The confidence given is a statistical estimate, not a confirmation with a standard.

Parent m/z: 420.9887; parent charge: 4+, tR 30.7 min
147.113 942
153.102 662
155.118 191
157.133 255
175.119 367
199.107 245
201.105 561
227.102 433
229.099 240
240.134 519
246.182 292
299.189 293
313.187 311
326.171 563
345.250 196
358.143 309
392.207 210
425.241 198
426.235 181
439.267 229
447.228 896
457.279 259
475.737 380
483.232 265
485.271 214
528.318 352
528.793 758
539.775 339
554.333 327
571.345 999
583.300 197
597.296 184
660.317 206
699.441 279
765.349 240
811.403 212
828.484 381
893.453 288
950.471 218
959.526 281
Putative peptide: AKKEAPPMEKPEVVK
Match confidence: very high, 99%
Modified residues: none
Share of listed intensity explained: 45%
Cleavages seen: 10 of 14
Protein match: 40S ribosomal protein S15 (RPS15, A0A5F5PKB4)
Position in protein: 73-87
Taxon: Equus caballus
Neutral mass: 1679.926 Da
Residues the ladder does not order: A1-E4, P11-E12
Ion assignments:
- y1+, 147.113
- y2+, 246.182
- b6++, 313.187
- internal PEV, 326.171
- y3+, 345.250
- internal PME, 358.143
- internal PEVV, 425.241
- internal KEAP, 426.235
- b4-H2O+, 439.267
- b4+, 457.279
- b5+, 528.318
- y9++, 528.793
- y5+, 571.345
- y6+, 699.441
- y7+, 828.484
- y8+, 959.526

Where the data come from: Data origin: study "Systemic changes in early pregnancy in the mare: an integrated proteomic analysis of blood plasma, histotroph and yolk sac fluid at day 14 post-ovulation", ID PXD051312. The sample analysed here came from Equus caballus. Cleavage enzyme: trypsin. Fragmentation: HCD.